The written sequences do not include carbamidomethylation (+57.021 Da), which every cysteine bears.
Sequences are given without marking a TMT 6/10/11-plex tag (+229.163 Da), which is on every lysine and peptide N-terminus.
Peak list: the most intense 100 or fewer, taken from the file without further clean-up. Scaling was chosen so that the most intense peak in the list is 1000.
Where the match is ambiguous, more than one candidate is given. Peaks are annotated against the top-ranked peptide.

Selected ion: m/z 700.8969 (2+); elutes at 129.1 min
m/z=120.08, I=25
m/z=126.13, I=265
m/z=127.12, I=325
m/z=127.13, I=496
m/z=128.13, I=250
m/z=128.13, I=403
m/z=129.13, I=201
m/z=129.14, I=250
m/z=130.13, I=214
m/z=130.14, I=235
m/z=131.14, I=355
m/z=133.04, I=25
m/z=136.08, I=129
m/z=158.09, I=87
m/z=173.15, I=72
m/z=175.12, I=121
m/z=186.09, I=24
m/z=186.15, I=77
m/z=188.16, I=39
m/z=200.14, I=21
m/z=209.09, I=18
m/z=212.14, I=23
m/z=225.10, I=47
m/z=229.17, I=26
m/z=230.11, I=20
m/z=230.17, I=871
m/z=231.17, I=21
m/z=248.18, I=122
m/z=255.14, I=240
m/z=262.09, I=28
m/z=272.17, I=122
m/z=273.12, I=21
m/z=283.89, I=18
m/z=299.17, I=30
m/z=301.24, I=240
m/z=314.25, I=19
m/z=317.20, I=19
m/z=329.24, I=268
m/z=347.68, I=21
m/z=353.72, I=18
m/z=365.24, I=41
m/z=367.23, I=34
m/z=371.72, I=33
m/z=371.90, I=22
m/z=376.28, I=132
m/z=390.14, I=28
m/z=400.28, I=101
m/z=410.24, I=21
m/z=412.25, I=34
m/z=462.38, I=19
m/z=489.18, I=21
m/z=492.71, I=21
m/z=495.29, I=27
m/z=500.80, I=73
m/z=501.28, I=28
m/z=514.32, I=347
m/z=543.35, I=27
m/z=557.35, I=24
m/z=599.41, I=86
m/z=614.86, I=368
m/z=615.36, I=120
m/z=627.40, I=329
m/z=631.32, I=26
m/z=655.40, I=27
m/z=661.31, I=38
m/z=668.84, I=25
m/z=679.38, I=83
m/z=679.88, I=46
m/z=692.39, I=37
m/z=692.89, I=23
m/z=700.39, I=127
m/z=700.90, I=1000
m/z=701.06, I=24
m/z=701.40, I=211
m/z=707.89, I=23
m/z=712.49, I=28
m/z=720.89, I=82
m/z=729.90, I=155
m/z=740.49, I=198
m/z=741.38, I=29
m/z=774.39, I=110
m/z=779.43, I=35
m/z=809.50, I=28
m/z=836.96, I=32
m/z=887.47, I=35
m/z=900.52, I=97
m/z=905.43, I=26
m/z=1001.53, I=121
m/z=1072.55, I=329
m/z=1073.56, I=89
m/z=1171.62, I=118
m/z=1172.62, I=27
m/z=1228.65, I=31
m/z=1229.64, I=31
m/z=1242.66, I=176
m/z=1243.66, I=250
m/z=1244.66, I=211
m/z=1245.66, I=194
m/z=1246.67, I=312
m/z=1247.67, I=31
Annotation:
175.12,y1
272.17,y2
501.28,y4
661.31,y5
774.39,y6
887.47,y7
1001.53,y8
1072.55,y9
329.24,b1
400.28,b2
514.32,b3
627.40,b4
740.49,b5
900.52,b6
158.09,y1-NH3
255.14,y2-NH3
301.24,a1
599.41,a4
712.49,a5
692.39,precursor-NH3++
700.90,precursor++
299.17,int. ANI
390.14,int. CTQ
412.25,int. ANII
133.04,C(cam) immonium
230.17,cleaved tag
126.13,reporter
127.12,reporter
127.13,reporter
128.13,reporter
128.13,reporter
129.13,reporter
129.14,reporter
130.13,reporter
130.14,reporter
131.14,reporter
231.17,cleaved tag isotope
692.89,precursor-NH3++ isotope
701.40,precursor++ isotope
1073.56,y9 isotope
Ranking:
  VANIICTQPR: 0.99
Modifications: only the fixed ones | Chemical formula: C57[13C]4H106N17[15N]O17S | Calculated mass: 1399.7809 Da | Matched intensity: 68% | Bond coverage: 8 of 9 | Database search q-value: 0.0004 | From protein: Putative ATP-dependent RNA helicase DHX57 (DHX57, Q6P158) | Protein positions: 593-602 | Protein's organism: Homo sapiens | Neutral mass: 1399.779 Da | Order taken from the database: T7-Q8

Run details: The material is from Homo sapiens. The sample: material: lung tissue; clinical group: never-smoker lung adenocarcinoma without EGFR or ALK alteration; extract: tryptic peptides, high-pH reversed-phase fraction, global proteome; fraction: 14. The proteins had been digested by trypsin. Measured on Q Exactive (HCD).